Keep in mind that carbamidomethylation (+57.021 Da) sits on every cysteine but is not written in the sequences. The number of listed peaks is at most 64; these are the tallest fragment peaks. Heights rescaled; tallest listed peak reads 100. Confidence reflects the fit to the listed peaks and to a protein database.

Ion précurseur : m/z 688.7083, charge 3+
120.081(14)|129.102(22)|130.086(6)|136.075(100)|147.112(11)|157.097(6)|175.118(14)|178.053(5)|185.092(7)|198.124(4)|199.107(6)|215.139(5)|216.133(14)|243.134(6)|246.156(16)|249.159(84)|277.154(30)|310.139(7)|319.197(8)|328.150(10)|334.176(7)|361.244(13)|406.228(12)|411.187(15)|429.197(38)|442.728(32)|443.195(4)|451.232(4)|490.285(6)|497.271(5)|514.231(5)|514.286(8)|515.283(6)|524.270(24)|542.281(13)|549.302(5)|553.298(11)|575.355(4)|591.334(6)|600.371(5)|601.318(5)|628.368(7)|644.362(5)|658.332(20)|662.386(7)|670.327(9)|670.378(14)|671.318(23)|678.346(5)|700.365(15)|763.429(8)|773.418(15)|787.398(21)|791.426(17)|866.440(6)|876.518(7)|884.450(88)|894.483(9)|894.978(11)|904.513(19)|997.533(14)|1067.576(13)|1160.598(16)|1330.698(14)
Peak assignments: y1 at 147.112 | y3 at 319.197 | y4 at 406.228 | y5 at 553.298 | y6 at 700.365 | y7 at 787.398 | y8 at 884.450 | y8++ at 442.728 | y9 at 997.533 | y10 at 1160.598 | y12 at 1330.698 | y14++ at 773.418 | y16++ at 894.483 | b2 at 277.154 | b7 at 791.426 | b8 at 904.513 | b9 at 1067.576 | y1-H2O at 129.102 | y1-NH3 at 130.086 | y8-H2O at 866.440 | a2 at 249.159 | a7 at 763.429 | a8 at 876.518 | internal-PS-CO at 157.097 | internal-PS at 185.092 | internal-SK-H2O at 198.124 | internal-IE-CO at 215.139 | internal-SK at 216.133 | internal-IE at 243.134 | internal-GLY at 334.176 | immonium F at 120.081 | immonium Y at 136.075 | y16++ 13C at 894.978
Peptide call: YIIESKGLYLPSFFSTAK, 0.99
Mods: none
Chemical formula: C100H150N20O27
Calculated mass: 2063.0979 Da
Explained intensity: 67%
Observed mass: 2063.103 Da

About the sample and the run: Sample conditions: organism: Brassica napus; material: rapeseed protein isolate; extract: alkaline extraction, acid precipitation, soluble at pH 7.2, ultrafiltration 3 kDa. The protein sample was treated with trypsin for digestion. Instrument: Orbitrap Exploris 480; fragmentation: HCD.